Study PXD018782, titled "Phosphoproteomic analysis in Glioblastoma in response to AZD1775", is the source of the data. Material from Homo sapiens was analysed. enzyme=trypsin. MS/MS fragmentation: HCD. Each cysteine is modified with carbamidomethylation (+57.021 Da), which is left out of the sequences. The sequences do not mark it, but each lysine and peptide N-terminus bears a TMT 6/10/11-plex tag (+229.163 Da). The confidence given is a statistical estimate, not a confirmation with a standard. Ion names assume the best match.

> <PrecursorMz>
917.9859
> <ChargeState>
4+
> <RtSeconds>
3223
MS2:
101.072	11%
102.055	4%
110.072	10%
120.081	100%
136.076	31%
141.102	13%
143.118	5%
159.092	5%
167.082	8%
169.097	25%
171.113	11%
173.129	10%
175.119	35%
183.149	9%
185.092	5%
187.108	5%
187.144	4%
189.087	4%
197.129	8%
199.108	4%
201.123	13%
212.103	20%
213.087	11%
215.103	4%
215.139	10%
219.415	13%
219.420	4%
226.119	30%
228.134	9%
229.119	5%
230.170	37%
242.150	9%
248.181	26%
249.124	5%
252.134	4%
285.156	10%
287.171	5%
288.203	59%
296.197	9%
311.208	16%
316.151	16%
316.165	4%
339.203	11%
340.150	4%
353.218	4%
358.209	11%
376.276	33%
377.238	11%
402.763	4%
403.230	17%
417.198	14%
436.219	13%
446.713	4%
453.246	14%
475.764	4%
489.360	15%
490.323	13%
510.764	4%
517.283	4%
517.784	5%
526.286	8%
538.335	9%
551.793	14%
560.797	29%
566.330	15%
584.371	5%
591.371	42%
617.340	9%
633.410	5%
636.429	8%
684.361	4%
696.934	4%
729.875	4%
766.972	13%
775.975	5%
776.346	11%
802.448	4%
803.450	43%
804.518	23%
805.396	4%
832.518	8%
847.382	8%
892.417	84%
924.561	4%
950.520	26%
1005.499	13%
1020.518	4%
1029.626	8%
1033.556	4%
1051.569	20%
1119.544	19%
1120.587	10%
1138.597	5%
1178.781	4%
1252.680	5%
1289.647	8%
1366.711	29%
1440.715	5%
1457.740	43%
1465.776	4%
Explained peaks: 175.119 [y1], 288.203 [y2], 403.230 [y3], 892.417 [y7], 446.713 [y7 2+], 1005.499 [y8], 1119.544 [y9], 1289.647 [y11], 1457.740 [y13], 377.238 [b1], 490.323 [b2], 591.371 [b3], 803.450 [b5], 950.520 [b6], 1051.569 [b7], 1138.597 [b8], 1366.711 [b10], 1465.776 [b11], 1440.715 [y13-NH3], 1033.556 [b7-H2O], 1120.587 [b8-H2O], 141.102 [int. PA-CO], 143.118 [int. GI-CO], 169.097 [int. PA], 171.113 [int. GI], 173.129 [int. SL-CO], 185.092 [int. PD-CO], 187.108 [int. DV-CO], 187.144 [int. LT-CO], 189.087 [int. TS], 197.129 [int. LT-H2O], 199.108 [int. TP], 201.123 [int. SL], 212.103 [int. PN], 213.087 [int. PD], 215.103 [int. DV], 215.139 [int. LT], 226.119 [int. PAG], 228.134 [int. IN], 229.119 [int. LD], 242.150 [int. AGI], 249.124 [int. FT], 285.156 [int. GIN], 316.151 [int. SLD], 339.203 [int. GIPA], 417.198 [int. TSLD], 453.246 [int. PAGIN], 566.330 [int. PAGINI], 120.081 [imm. F], 136.076 [imm. Y], 230.170 [tag ion]
Top candidate: FLTPDFTSLDVLTFAGSGIPAGINIPNYDDLR (very strong, 99%)
Mods: only the fixed ones
Theoretical neutral mass: 3667.8977 Da
Cleavages seen: 17 of 31
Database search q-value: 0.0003
Protein match: Dipeptidyl peptidase 3 (DPP3, Q9NY33)
Observed mass: 3667.914 Da